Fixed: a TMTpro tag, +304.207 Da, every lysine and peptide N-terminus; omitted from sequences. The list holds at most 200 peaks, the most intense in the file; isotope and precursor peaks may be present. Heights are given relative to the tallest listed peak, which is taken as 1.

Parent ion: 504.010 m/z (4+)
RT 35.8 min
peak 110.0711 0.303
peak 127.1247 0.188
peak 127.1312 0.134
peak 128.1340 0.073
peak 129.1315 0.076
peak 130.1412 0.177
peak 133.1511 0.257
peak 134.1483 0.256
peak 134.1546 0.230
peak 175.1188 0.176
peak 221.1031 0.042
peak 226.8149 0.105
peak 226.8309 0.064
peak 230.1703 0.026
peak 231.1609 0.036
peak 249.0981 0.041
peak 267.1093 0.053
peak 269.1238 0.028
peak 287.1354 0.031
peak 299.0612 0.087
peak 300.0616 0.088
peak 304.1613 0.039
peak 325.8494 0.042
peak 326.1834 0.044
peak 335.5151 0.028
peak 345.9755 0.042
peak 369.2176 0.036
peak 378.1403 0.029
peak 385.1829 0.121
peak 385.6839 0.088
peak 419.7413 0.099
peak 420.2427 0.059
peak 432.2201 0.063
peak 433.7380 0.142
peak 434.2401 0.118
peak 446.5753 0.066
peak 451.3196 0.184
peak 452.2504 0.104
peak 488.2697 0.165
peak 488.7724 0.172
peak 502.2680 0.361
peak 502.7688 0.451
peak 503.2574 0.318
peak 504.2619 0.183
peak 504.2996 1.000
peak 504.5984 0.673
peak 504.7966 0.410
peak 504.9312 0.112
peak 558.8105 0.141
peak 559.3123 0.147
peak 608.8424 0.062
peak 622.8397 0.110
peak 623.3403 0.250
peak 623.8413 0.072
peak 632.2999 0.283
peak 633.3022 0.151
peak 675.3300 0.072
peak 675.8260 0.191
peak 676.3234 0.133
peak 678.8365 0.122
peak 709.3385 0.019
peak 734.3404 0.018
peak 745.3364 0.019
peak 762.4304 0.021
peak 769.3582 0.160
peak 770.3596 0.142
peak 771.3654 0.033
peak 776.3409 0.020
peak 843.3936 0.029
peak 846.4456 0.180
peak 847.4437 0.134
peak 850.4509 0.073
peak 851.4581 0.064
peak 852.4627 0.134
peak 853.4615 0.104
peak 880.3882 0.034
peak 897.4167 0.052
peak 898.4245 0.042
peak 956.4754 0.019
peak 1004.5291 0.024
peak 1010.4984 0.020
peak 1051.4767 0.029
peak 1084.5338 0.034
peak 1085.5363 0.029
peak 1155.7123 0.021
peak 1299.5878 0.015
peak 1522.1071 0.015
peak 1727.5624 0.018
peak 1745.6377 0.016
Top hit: RFEEHLQHEAQER
Est. probability: 99%
Theoretical neutral mass: 2012.0149 Da
Matched intensity: 44%
Bond coverage: 10 of 12
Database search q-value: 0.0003
Neutral mass: 2012.011 Da
Peak labels:
* 502.7688 = b5 2+ M+1
* 502.2680 = b5 2+
* 110.0711 = Imm-H
* 632.2999 = y5
* 133.1511 = reporter
* 134.1483 = reporter
* 134.1546 = reporter
* 127.1247 = reporter
* 130.1412 = reporter
* 175.1188 = y1
* 769.3582 = y6
* 633.3022 = y5 M+1
* 559.3123 = b6 2+ M+1
* 770.3596 = y6 M+1
* 433.7380 = b4 2+
* 558.8105 = b6 2+
* 127.1312 = reporter
* 385.1829 = y6 2+
* 434.2401 = b4 2+ M+1
* 622.8397 = b7 2+
* 385.6839 = y6 2+ M+1
* 129.1315 = reporter
* 128.1340 = reporter
* 432.2201 = y3
* 267.1093 = EH internal
* 897.4167 = y7
* 898.4245 = y7 M+1
* 249.0981 = EH-H2O internal
* 304.1613 = y2
* 231.1609 = b1 2+
* 369.2176 = b3 2+
* 880.3882 = y7-NH3
* 771.3654 = y6 M+2
* 287.1354 = y2-NH3
* 1010.4984 = y8

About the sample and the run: Proteins were digested with trypsin. Spectrometer: Orbitrap Fusion Lumos.